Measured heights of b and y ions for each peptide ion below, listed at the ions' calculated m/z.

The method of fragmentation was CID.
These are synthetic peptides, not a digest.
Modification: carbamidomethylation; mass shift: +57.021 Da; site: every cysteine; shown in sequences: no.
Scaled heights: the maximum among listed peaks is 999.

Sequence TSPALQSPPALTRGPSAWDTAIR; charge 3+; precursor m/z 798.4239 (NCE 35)
1) 286.140:3 <b3>
2) 288.161:3 <y5++>
3) 288.203:3 <y2>
4) 357.177:35 <b4>
5) 359.240:3 <y3>
6) 381.201:8 <y6++>
7) 460.235:46 <y8++>
8) 460.288:46 <y4>
9) 470.261:95 <b5>
10) 537.272:16 <y10++>
11) 575.315:10 <y5>
12) 598.320:113 <b6>
13) 615.323:22 <y11++>
14) 660.867:22 <b13++>
15) 685.352:174 <b7>
16) 689.378:18 <b14++>
17) 722.389:30 <y13++>
18) 737.904:87 <b15++>
19) 757.907:20 <y14++>
20) 761.394:54 <y6>
21) 781.420:218 <b16++>
22) 782.404:39 <b8>
23) 806.434:21 <y15++>
24) 816.939:6 <b17++>
25) 832.431:7 <y7>
26) 854.960:999 <y16++>
27) 879.457:7 <b9>
28) 898.476:918 <y17++>
29) 919.463:11 <y8>
30) 950.494:8 <b10>
31) 962.505:680 <y18++>
32) 967.492:26 <b19++>
33) 1016.516:13 <y9>
34) 1018.016:27 <b20++>
35) 1019.047:245 <y19++>
36) 1053.534:13 <b21++>
37) 1054.566:72 <y20++>
38) 1063.578:11 <b11>
39) 1073.537:45 <y10>
40) 1103.092:177 <y21++>
41) 1110.076:12 <b22++>
42) 1146.608:5 <y22++>
43) 1164.626:2 <b12>
44) 1320.727:2 <b13>
45) 1330.686:2 <y12>

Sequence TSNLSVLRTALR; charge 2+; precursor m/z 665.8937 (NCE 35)
1) 189.087:11 <b2>
2) 288.203:76 <y2>
3) 303.130:129 <b3>
4) 359.240:139 <y3>
5) 365.240:36 <y6++>
6) 414.774:93 <y7++>
7) 416.214:138 <b4>
8) 436.253:49 <b8++>
9) 458.290:101 <y8++>
10) 460.288:373 <y4>
11) 503.246:70 <b5>
12) 522.296:29 <b10++>
13) 571.854:244 <y10++>
14) 602.314:111 <b6>
15) 615.370:141 <y11++>
16) 616.389:147 <y5>
17) 715.398:45 <b7>
18) 729.473:84 <y6>
19) 828.541:51 <y7>
20) 871.500:283 <b8>
21) 915.573:118 <y8>
22) 972.547:103 <b9>
23) 1028.657:21 <y9>
24) 1043.584:232 <b10>
25) 1142.700:9 <y10>
26) 1156.668:999 <b11>
27) 1229.732:4 <y11>

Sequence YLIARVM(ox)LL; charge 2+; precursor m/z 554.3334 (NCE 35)
1) 245.186:163 <y2>
2) 277.155:482 <b2>
3) 309.192:2 <b5++>
4) 324.199:150 <y5++>
5) 359.718:3 <y6++>
6) 390.239:119 <b3>
7) 392.221:71 <y3>
8) 416.260:255 <y7++>
9) 432.244:153 <b7++>
10) 461.276:88 <b4>
11) 472.802:34 <y8++>
12) 488.786:565 <b8++>
13) 491.290:74 <y4>
14) 617.377:100 <b5>
15) 647.391:135 <y5>
16) 716.445:89 <b6>
17) 718.428:492 <y6>
18) 831.512:999 <y7>
19) 863.481:401 <b7>
20) 944.596:23 <y8>
21) 976.565:56 <b8>